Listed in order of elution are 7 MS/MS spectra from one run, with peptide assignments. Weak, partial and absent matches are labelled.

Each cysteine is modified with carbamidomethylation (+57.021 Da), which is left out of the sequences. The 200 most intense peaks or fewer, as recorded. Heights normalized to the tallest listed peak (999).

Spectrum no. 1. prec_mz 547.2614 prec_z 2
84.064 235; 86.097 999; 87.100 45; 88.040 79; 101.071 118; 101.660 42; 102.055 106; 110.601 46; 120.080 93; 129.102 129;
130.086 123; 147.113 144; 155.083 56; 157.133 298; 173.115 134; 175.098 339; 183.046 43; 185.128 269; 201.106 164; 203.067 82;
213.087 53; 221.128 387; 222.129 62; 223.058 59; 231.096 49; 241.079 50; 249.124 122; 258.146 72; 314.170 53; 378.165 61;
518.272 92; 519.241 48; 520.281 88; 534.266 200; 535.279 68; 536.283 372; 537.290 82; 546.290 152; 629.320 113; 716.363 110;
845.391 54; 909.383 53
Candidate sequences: {"TFESPVEER": "90%"}
Formula: C47H72N12O18
Assigned peaks:
* 221.128 = a2
* 249.124 = b2
* 629.320 = y5
* 716.363 = y6
* 102.055 = E immonium
* 120.080 = F immonium
* 222.129 = a2 iso1
* 378.165 = b3
* 845.391 = y7

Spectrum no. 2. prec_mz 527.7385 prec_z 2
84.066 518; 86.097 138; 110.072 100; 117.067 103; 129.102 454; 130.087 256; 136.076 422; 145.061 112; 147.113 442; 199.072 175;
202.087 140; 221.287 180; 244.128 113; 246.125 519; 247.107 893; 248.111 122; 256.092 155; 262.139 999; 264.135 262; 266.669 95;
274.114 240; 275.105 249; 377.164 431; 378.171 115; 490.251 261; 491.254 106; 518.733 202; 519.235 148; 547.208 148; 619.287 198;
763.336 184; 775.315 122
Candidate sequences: {"QYGSELDDK": "99%"}
Formula: C44H67N11O19
Assigned peaks:
* 262.139 = y2
* 129.102 = y1-18
* 147.113 = y1
* 377.164 = y3
* 136.076 = Y immonium
* 264.135 = a2
* 490.251 = y4
* 130.087 = y1-17
* 275.105 = b2-17
* 274.114 = b2-18
* 518.733 = parent-18^2
* 619.287 = y5
* 763.336 = y7
* 547.208 = b5-18
* 519.235 = parent-18^2 iso1
* 86.097 = L/I immonium
* 775.315 = b7-18
* 378.171 = y3 iso1
* 244.128 = y2-18
* 145.061 = GS internal
* 491.254 = y4 iso1
* 117.067 = GS-28 internal

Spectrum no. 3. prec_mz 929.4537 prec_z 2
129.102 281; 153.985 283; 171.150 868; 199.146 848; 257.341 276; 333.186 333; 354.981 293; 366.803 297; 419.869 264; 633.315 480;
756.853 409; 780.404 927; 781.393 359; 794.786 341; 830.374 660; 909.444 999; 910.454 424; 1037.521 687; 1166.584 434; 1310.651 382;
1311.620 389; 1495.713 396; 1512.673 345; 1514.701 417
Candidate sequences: {"VVFSDGSEKEFSNVGTR": "99%"}
Formula: C80H124N22O29
Assigned peaks:
* 909.444 = y8
* 780.404 = y7
* 171.150 = a2
* 199.146 = b2
* 1037.521 = y9
* 830.374 = y15^2
* 1166.584 = y10
* 910.454 = y8 iso1
* 756.853 = y14^2
* 1310.651 = y12
* 1512.673 = y14
* 333.186 = y3

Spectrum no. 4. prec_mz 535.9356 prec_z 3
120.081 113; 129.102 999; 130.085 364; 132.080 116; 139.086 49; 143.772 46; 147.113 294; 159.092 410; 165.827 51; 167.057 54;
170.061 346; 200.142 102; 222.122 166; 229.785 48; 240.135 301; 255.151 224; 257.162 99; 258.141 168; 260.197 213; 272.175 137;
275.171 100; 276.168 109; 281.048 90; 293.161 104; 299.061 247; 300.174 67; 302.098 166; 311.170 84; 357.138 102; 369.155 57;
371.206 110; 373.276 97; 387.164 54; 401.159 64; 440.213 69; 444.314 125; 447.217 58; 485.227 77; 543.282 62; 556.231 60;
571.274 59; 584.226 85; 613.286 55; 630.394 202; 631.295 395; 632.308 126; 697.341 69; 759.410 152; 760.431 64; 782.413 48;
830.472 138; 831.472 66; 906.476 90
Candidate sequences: {"WLDADVFKPSGDQK": "99%"}
Formula: C73H108N18O23
Assigned peaks:
* 129.102 = y1-18
* 159.092 = W immonium
* 631.295 = y6
* 130.085 = y1-17
* 147.113 = y1
* 258.141 = y2-17
* 302.098 = DAD internal
* 759.410 = y7
* 272.175 = a2
* 120.081 = F immonium
* 357.138 = PSGD internal
* 275.171 = y2
* 257.162 = y2-18
* 906.476 = y8
* 300.174 = b2
* 447.217 = y4
* 613.286 = y6-18

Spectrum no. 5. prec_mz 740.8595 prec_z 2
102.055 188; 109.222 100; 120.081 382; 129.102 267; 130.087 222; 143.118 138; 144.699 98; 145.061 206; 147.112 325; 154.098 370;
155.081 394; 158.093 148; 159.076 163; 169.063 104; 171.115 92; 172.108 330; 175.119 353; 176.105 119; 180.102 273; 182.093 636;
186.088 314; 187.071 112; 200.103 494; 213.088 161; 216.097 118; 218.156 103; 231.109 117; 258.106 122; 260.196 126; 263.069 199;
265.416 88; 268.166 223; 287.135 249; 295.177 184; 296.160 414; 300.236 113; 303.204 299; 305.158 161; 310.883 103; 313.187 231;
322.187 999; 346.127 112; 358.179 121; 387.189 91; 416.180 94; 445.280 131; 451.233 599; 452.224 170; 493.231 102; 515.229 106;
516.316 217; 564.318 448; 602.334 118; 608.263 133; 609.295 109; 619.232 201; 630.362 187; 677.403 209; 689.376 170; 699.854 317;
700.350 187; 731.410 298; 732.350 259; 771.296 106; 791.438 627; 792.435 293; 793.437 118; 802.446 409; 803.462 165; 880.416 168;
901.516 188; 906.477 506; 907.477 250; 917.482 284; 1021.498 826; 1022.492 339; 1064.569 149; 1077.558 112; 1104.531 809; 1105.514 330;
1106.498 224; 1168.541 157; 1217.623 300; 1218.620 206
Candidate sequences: {"QAIM(ox)DDNLLEFR": "99%"}
Formula: C63H101N17O22S
Assigned peaks:
* 322.187 = y2
* 1021.498 = y8
* 1104.531 = y9-64
* 182.093 = b2-18
* 791.438 = y6
* 451.233 = y3
* 906.477 = y7
* 200.103 = b2
* 564.318 = y4
* 296.160 = b3-17
* 120.081 = F immonium
* 175.119 = y1
* 172.108 = a2
* 1217.623 = y10-64
* 792.435 = y6 iso1
* 732.350 = parent-17^2
* 907.477 = y7 iso1
* 313.187 = b3
* 677.403 = y5
* 1218.620 = y10-64 iso1
* 263.069 = M(ox)D internal
* 102.055 = E immonium
* 295.177 = b3-18
* 305.158 = y2-17
* 1168.541 = y9
* 158.093 = y1-17
* 793.437 = y6 iso2
Likely also present: TGQEFDLSAIDGVK (2+), giving y1 147.112, b2 159.076, b3 287.135, y3 303.204, b4 416.180, y10 1064.569

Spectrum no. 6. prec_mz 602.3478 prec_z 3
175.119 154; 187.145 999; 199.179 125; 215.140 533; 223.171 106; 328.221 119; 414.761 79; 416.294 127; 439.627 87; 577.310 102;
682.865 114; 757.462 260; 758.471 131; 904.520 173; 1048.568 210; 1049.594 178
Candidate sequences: {"TLLITGGTGSFGNAVLKR": "90%"}
Formula: C80H137N23O24
Assigned peaks:
* 187.145 = a2
* 215.140 = b2
* 757.462 = y7
* 1048.568 = b11
* 904.520 = y8
* 175.119 = y1
* 758.471 = y7 iso1
* 416.294 = y3
* 328.221 = b3
* 682.865 = y14^2

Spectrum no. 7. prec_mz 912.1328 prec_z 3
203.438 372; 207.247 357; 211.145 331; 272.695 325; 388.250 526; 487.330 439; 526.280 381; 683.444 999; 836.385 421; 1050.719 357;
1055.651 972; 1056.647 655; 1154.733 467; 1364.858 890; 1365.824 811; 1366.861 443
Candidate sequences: {"STYGYM(ox)SGTSM(ox)ATPIVAASTVLIRPK": "60%"}
Assigned peaks:
* 1055.651 = y10
* 1364.858 = y13
* 1056.647 = y10 iso1
* 1154.733 = y11

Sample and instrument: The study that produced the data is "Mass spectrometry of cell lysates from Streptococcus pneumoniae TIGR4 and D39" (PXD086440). The study covers Streptococcus pneumoniae TIGR4 and Streptococcus pneumoniae D39. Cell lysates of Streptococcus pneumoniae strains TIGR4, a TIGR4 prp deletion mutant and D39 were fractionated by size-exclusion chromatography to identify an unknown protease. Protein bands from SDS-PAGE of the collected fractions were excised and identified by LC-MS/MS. Filtered lysates separated on Superdex 75 SEC; fractions 4-5 concentrated (10 kDa cutoff), run on 12% SDS-PAGE, Coomassie-stained bands excised and trypsin-digested; LC-MS/MS on Q Exactive HF. Sample conditions: strain: TIGR4; genotype: wild type; material: cell lysate; extract: size-exclusion fractions 4-5, >10 kDa, SDS-PAGE band. Proteins were subjected to digestion with trypsin. Instrument of acquisition: Q Exactive HF.